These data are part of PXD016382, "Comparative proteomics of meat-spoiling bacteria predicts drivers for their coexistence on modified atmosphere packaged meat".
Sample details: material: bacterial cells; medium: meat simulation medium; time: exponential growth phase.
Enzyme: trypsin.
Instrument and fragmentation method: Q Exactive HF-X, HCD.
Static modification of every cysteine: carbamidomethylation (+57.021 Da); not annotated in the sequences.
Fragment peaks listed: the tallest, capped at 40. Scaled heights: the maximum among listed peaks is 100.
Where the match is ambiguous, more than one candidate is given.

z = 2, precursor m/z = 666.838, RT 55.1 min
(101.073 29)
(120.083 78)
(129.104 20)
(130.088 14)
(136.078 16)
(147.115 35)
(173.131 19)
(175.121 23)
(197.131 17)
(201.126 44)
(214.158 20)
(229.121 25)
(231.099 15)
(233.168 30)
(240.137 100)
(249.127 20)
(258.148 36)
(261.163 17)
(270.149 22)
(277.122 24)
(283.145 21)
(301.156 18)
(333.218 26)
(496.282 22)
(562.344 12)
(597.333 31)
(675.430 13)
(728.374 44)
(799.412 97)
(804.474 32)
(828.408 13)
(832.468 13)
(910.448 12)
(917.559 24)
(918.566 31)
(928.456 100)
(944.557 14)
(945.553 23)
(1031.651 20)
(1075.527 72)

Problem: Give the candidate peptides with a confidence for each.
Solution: GSLFEAMTYSVK (confident, 99%)

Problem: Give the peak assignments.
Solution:
ion	m/z
imm F	120.083
y1-H2O	129.104
y1-NH3	130.088
imm Y	136.078
y1	147.115
SL-CO internal	173.131
SL internal	201.126
LF-CO internal	233.168
b3-H2O	240.137
FE-CO internal	249.127
b3	258.148
LF internal	261.163
FE internal	277.122
y3	333.218
y4	496.282
y5	597.333
y6	728.374
y7	799.412
y8-H2O	910.448
y8	928.456
y9	1075.527

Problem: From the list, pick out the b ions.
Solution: b3.